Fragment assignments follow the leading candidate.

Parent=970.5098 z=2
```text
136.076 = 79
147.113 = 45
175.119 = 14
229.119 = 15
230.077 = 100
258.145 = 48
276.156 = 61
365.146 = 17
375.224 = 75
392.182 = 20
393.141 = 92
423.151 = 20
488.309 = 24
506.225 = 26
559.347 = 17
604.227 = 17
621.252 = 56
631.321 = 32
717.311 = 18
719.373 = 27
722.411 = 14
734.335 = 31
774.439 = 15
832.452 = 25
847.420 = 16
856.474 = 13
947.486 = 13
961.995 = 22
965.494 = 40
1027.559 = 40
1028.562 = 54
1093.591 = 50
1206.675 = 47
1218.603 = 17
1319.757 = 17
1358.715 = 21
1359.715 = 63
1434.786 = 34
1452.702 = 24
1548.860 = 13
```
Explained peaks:
- y(1) +K, 147.11
- y(2) +E, 276.16
- y(3) +V, 375.22
- y(4) +I, 488.31
- y(5) +A, 559.35
- y(6) +Y, 722.41
- y(8) +NE, 965.49
- y(9) +K, 1093.59
- y(10) +L, 1206.68
- y(11) +I, 1319.76
- y(12) +D, 1434.79
- y(13)++ +L, 774.44
- b(2) +DN, 230.08
- b(3) +Y, 393.14
- b(4) +L, 506.23
- b(5) +D, 621.25
- b(6) +I, 734.34
- b(7) +L, 847.42
- b(10) +KNE, 1218.60
- b(12) +YA, 1452.70
- y(2)-H2O, 258.15
- y(8)-H2O, 947.49
- b(5)-NH3, 604.23
- b(6)-NH3, 717.31
- a(3), 365.15
- precursor-NH3++, 962.00
- internal LD, 229.12
- internal YLD, 392.18
- imm. Y, 136.08
Best match: DNYLDILKNEYAIVEK (0.99)
Modified residues: none; Calculated mass: 1938.9939 Da; Error: +5.8 ppm; Matched intensity: 76%; Cleavages seen: 13 of 15; Neutral mass: 1939.005 Da; Stretches of unproven order: D1-N2, N9-E10

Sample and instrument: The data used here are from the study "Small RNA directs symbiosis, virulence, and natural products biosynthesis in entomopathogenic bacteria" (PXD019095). The material is from Photorhabdus laumondii. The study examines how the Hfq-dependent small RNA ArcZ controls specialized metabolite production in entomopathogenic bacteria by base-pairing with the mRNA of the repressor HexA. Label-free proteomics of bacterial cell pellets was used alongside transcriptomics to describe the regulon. Peptides were produced with trypsin as the protease. Acquired on Q Exactive.